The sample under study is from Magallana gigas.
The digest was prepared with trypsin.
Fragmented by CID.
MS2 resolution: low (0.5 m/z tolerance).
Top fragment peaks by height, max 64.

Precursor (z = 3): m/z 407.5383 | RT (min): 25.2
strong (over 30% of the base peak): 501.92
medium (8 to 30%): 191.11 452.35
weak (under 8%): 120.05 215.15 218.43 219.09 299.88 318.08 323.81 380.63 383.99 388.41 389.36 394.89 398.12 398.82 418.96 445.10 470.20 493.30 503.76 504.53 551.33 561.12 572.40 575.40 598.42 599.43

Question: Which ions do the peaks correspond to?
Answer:
389.36 y3
394.89 y6 2+
452.35 y7 2+
501.92 y8 2+
575.40 y9 2+
219.09 b2
572.40 b5-NH3
191.11 a2
120.05 imm(F)

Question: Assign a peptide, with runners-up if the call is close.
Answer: AFVDRQDVDR
Confidence: 99%